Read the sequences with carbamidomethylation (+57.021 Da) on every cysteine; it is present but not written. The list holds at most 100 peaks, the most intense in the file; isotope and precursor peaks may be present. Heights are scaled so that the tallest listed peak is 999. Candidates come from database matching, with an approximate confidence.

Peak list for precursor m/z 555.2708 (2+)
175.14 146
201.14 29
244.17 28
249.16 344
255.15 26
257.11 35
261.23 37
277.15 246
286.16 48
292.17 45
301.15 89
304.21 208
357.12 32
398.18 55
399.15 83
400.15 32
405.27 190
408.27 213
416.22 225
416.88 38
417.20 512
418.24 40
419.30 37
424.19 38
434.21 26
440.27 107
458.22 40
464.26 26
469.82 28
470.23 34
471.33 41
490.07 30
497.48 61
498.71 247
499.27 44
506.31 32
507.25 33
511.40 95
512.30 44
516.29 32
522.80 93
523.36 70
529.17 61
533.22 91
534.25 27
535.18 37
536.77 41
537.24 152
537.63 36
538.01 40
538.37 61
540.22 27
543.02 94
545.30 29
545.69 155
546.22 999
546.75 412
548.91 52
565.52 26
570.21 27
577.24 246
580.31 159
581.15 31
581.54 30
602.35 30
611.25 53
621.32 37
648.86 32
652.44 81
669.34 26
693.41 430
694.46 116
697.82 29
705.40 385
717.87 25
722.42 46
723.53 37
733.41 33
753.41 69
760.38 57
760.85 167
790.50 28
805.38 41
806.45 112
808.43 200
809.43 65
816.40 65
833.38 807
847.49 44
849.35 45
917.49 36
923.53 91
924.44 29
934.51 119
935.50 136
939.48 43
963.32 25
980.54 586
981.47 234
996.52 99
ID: IYQQCLER (prob. 0.99)
PTMs: only the fixed ones
Elemental formula: C47H76N14O15S
Monoisotopic mass: 1108.5335 Da
Matched intensity: 52%
Bonds covered: 7 of 7
Order not fixed by the main ion series: none
Annotated peaks: 175.14 y1; 304.21 y2; 417.20 y3; 577.24 y4; 705.40 y5; 833.38 y6; 996.52 y7; 498.71 y7++; 277.15 b2; 405.27 b3; 533.22 b4; 693.41 b5; 806.45 b6; 935.50 b7; 286.16 y2-H2O; 816.40 y6-NH3; 408.27 y6-H2O++; 516.29 b4-NH3; 917.49 b7-H2O; 249.16 a2; 546.22 precursor-H2O++; 418.24 y3 13C; 534.25 b4 13C; 694.46 b5 13C

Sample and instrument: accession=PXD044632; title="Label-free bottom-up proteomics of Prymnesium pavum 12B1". The sample was taken from Prymnesium parvum. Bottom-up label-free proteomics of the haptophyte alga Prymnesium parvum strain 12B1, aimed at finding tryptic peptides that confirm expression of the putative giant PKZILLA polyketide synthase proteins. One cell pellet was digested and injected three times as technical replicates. Sample details: strain: 12B1; material: lyophilized cell pellet; extract: tryptic peptides (urea/SDS lysate). Digest: trypsin. Acquisition details: instrument Orbitrap Fusion, fragmentation CID. Fragments were measured at unit resolution, so match them within 0.5 m/z.